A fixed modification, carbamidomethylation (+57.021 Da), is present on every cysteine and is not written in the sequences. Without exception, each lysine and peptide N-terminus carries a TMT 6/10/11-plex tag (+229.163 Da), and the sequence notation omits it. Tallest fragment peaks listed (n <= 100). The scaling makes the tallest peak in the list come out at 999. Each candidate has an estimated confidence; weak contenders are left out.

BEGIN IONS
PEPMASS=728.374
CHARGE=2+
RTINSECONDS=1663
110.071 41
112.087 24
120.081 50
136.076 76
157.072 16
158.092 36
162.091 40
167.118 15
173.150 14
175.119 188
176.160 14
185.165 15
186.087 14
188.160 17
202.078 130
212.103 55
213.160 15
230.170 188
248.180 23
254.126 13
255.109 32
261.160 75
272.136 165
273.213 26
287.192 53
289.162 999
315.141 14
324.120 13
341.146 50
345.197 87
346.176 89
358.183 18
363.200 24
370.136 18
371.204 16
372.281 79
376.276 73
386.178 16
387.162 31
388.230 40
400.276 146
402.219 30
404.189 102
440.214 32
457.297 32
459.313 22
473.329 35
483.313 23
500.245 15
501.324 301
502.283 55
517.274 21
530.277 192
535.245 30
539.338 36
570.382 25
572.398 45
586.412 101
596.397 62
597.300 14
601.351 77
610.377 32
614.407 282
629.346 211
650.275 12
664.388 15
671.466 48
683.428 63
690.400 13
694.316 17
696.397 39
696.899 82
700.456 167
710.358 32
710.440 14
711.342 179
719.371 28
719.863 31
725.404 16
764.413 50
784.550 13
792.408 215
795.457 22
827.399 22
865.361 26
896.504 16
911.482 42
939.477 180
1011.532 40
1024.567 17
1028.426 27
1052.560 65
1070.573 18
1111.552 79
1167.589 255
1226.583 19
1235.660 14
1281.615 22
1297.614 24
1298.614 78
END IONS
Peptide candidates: {"DGQVYFIN(+0.98)NR": 0.99}
Modified residues: deamidation on N8
Formula: C62[13C]4H99N16[15N]O20
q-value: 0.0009
Matched peaks: 175.119: y1, 289.162: y2, 404.189: y3, 517.274: y4, 827.399: y6, 1111.552: y9, 345.197: b1, 402.219: b2, 530.277: b3, 629.346: b4, 792.408: b5, 939.477: b6, 1052.560: b7, 1167.589: b8, 158.092: y1-NH3, 272.136: y2-NH3, 386.178: y3-H2O, 387.162: y3-NH3, 500.245: y4-NH3, 502.283: a3, 601.351: a4, 764.413: a5, 911.482: a6, 1024.567: a7, 719.371: precursor-H2O++, 719.863: precursor-NH3++, 186.087: internal-GQ, 261.160: internal-FI, 112.087: R-NH3 immonium, 120.081: F immonium, 136.076: Y immonium, 230.170: tag ion

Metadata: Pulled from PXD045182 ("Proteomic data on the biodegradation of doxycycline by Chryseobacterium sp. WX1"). The specimen is from Chryseobacterium sp. P567. The digestion used trypsin. Instrument used: Orbitrap Exploris 480. Fragmentation used: HCD.